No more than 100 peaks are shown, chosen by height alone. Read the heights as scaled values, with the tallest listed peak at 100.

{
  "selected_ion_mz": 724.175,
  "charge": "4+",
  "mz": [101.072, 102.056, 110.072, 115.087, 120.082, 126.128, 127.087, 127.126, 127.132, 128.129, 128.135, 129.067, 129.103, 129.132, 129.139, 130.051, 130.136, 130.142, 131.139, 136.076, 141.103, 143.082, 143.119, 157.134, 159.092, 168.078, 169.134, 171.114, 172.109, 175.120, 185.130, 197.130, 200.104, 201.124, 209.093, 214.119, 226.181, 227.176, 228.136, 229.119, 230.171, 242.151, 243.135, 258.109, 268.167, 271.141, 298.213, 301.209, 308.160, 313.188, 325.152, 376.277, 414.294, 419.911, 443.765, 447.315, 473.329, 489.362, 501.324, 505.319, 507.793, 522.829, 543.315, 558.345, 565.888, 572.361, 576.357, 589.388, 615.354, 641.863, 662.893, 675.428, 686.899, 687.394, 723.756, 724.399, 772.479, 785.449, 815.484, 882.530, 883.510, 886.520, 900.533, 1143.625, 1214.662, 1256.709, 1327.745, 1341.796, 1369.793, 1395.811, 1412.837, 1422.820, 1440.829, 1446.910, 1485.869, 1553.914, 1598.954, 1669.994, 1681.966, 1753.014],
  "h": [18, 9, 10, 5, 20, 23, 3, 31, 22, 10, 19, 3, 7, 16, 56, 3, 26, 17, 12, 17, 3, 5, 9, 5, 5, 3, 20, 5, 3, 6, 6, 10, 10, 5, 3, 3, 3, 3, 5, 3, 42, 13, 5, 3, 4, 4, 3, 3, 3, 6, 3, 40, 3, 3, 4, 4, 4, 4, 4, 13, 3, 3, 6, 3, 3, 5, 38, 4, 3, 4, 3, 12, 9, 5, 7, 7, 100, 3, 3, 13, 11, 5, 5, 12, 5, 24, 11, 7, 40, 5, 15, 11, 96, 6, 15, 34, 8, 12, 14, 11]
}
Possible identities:
* ALSAK[TMT6plex]DAQELLAIQAAAVQPVAEK[TMT6plex] - firm
Formula: C123[13C]8H223N31[15N]2O39
Source protein: Phasin (phaP1, Q0KBV4)
Species: Cupriavidus necator
Fragment ions: y1 at 376.28; y2 at 505.32; y3 at 576.36; y4 at 675.43; y5 at 772.48; y6 at 900.53; b2 at 185.13; b6 at 815.48; b7 at 886.52; b7++ at 443.77; b8++ at 507.79; b9 at 1143.63; b10 at 1256.71; b11 at 1369.79; b12 at 1440.83; b13 at 1553.91; b14 at 1681.97; b15 at 1753.01; y3-H2O at 558.35; y6-H2O at 882.53; y6-NH3 at 883.51; b12-H2O at 1422.82; a2 at 157.13; a11 at 1341.80; a12 at 1412.84; internal-AA-CO at 115.09; internal-AA at 143.08; internal-AV-CO at 143.12; internal-PV-CO at 169.13; internal-AV at 171.11; internal-AQ-CO at 172.11; internal-PV at 197.13; internal-AQ at 200.10; internal-LS at 201.12; internal-AAA at 214.12; internal-LL at 227.18; internal-VQ at 228.14; internal-IQ at 242.15; internal-EL at 243.14; internal-QE at 258.11; internal-PVA at 268.17; internal-QAA at 271.14; internal-LLA at 298.21; internal-AIQ at 313.19; imm(Q) at 101.07; imm(E) at 102.06; tag ion at 230.17; reporter at 126.13; reporter at 127.13; reporter at 127.13; reporter at 128.13; reporter at 128.14; reporter at 129.13; reporter at 129.14; reporter at 130.14; reporter at 130.14; reporter at 131.14

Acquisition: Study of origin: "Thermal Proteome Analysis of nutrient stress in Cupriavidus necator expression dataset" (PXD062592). Species: Cupriavidus necator H16. Recorded for this sample: strain: H16; material: cells. Digestion enzyme: trypsin. Acquisition instrument: Q Exactive. Fragments with a clear isotope pattern were recalculated as singly charged ions.